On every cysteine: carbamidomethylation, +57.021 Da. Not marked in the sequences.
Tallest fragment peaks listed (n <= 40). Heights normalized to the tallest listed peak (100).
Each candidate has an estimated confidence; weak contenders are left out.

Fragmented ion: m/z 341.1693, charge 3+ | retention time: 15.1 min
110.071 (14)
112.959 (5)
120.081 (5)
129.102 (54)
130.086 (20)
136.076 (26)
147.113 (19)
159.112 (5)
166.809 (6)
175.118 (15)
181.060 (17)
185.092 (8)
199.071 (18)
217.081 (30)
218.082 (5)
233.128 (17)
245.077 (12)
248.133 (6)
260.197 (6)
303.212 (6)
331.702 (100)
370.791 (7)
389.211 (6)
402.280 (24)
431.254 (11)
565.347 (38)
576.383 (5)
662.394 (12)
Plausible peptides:
  DEDPYVRK (prob. 99%)
Chemical formula: C44H68N12O16
Calculated mass: 1020.4876 Da
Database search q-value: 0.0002
Neutral mass: 1020.486 Da
Assignments: {"y5++": 331.702, "y1-H2O+": 129.102, "y4+": 565.347, "a2+": 217.081, "Y immonium": 136.076, "y3+": 402.280, "y1-NH3+": 130.086, "y1+": 147.113, "y5+": 662.394, "b2+": 245.077, "y6++": 389.211, "y2+": 303.212}

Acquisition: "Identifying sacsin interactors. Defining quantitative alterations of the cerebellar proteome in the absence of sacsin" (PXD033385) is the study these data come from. Species listed for the study: Homo sapiens and Mus musculus. Experimental condition: strain: C57BL/6; material: cerebellum; genotype: Sacs knockout; extract: whole tissue lysate (8 M urea); method: Orbitrap Exploris 480. Protein cleavage by trypsin. The spectra were recorded with HCD fragmentation.